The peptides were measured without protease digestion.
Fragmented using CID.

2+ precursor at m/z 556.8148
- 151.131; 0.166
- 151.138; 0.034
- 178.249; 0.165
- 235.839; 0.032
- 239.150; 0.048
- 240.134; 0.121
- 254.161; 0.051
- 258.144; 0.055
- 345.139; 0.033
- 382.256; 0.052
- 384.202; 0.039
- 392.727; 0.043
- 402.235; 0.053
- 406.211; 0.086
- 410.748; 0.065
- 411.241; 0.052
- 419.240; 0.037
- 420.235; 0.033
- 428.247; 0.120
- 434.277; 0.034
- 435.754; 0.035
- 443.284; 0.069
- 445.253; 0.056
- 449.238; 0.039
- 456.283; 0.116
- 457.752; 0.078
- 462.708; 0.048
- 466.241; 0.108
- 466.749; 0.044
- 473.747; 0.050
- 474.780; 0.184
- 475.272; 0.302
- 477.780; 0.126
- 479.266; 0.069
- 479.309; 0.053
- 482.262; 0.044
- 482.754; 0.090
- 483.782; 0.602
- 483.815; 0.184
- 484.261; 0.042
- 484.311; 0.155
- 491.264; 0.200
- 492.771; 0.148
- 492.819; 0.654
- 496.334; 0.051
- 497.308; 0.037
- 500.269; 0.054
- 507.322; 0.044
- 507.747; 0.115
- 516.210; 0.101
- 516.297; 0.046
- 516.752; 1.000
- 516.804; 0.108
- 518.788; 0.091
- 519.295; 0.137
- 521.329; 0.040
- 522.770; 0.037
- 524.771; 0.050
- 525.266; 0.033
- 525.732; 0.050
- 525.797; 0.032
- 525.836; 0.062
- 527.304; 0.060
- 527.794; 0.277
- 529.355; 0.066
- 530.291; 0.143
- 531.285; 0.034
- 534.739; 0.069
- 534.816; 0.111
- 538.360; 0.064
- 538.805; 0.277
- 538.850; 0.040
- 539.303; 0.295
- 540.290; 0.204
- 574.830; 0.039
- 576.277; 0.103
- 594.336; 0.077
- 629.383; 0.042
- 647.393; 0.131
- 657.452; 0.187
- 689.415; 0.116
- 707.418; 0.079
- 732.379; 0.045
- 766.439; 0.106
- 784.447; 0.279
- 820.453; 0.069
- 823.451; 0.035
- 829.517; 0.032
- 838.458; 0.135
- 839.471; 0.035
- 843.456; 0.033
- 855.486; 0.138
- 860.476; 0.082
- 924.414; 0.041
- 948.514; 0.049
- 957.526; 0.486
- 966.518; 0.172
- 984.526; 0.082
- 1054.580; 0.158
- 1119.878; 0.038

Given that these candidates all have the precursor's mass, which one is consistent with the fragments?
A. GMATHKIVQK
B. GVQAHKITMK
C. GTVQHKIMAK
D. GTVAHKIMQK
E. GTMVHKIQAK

Selected: D, GTVAHKIMQK.

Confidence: 0.99
Explained peaks:
b3-H2O 240.134
b3 258.144
y6++ 392.727
y3 406.211
y7++ 428.247
b5 466.241
y8++ 477.780
y4 519.295
b6 594.336
y5 647.393
b7-H2O 689.415
b7 707.418
y6 784.447
b8-H2O 820.453
b8 838.458
y7 855.486
b9-H2O 948.514
b9 966.518